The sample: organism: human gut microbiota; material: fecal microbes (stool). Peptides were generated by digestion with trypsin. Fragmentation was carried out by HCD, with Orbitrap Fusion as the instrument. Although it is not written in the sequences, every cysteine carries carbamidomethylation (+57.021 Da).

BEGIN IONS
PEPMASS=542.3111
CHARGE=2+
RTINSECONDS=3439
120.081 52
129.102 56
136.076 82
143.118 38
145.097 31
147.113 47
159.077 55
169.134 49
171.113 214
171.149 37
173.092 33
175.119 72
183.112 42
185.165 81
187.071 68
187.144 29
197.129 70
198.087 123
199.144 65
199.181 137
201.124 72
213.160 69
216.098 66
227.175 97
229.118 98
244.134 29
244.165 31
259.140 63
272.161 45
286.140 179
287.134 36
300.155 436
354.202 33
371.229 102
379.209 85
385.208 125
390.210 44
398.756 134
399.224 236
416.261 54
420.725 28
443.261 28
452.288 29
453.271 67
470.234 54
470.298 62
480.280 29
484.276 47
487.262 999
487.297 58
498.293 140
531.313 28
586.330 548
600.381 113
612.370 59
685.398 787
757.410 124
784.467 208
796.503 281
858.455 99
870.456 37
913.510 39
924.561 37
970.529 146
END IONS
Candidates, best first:
1) GIDIVVGTPGR - 0.98
Elemental formula: C47H82N14O15
Precursor mass error: -0.7 ppm
Cleavages seen: 6 of 10
Precursor neutral mass: 1082.608 Da
Ions assigned: 143.12 is a2, 159.08 is internal GT, 171.11 is b2, 171.15 is internal VV-CO, 175.12 is y1, 185.17 is internal IV-CO, 199.14 is internal VV, 201.12 is internal ID-CO, 213.16 is internal IV, 229.12 is internal ID, 244.13 is y5^2+, 286.14 is b3, 371.23 is a4, 399.22 is b4, 470.23 is y5-NH3, 470.30 is a5, 480.28 is b5-H2O, 487.26 is y5, 498.29 is b5, 586.33 is y6, 685.40 is y7, 913.51 is y9